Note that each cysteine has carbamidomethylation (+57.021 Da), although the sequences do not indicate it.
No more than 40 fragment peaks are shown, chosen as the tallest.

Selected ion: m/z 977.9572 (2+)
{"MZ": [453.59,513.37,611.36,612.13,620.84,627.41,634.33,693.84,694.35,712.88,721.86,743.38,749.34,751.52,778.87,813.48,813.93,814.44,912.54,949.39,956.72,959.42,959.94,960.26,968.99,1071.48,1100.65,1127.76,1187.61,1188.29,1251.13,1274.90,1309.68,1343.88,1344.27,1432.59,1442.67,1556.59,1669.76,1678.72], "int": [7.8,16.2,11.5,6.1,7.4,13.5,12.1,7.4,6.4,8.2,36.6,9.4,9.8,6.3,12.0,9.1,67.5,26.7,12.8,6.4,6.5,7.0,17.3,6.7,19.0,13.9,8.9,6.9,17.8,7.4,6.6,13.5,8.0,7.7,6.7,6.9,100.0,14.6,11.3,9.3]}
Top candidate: WVLNPGTSSTYDEWTAK
Conf.: near certain, 99%
Theoretical neutral mass: 1953.9109 Da
Precursor mass error: -5.6 ppm
Matched intensity: 50%
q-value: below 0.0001
Protein match: Calmodulin (AB1Y20_003034, A0AB34JAQ5)
Taxon: Prymnesium parvum
Precursor neutral mass: 1953.900 Da
Peak annotations:
b(4): 513.37
y(5): 634.33
y(13)-H2O++: 712.88
y(13)++: 721.86
y(6): 749.34
b(7)-NH3: 751.52
y(14)++: 778.87
y(7): 912.54
precursor-H2O++: 968.99
y(9): 1100.65
y(10): 1187.61
b(13)-H2O: 1432.59
y(13): 1442.67
y(14): 1556.59
y(15): 1669.76

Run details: Species: Prymnesium parvum. Recorded for this sample: strain: 12B1; material: lyophilized cell pellet; extract: tryptic peptides (urea/SDS lysate). Proteolysis: trypsin. Precursors were fragmented using CID; instrument: Orbitrap Fusion. Low-resolution MS/MS; allow 0.5 m/z on fragment masses.